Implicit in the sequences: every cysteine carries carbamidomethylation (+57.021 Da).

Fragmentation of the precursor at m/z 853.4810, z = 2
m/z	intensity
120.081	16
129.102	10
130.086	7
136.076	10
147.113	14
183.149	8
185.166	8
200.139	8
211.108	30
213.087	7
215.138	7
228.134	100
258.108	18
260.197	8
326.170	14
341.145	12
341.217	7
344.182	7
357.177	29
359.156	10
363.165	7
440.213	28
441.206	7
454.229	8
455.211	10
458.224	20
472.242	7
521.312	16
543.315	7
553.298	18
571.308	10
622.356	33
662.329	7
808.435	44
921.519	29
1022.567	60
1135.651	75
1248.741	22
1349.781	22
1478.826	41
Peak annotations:
y1 147.113
y2 260.197
y4 521.312
y5 622.356
y6 808.435
y7 921.519
y8 1022.567
y9 1135.651
y10 1248.741
y11 1349.781
y12 1478.826
b2 228.134
b3 357.177
b4 458.224
b5 571.308
y1-H2O 129.102
y1-NH3 130.086
b2-NH3 211.108
b4-H2O 440.213
b5-H2O 553.298
a2 200.139
a5 543.315
int TI 215.138
int QE 258.108
int ETI-H2O 326.170
int QET-H2O 341.145
int ETI 344.182
int QET 359.156
int TNF 363.165
int QETI 472.242
F immonium 120.081
Plausible peptides:
* VQETILTLWTNFIK (fair)
* VQETLLTLWTNFIK (speculative)
The I/L forms fit the peaks equally well.

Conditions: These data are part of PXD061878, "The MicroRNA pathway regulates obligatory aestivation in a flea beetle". Sample: Psylliodes chrysocephalus. Sample conditions: material: whole body, adult females (pool of 4). The proteins underwent trypsin digestion. Acquisition: HCD on Q Exactive.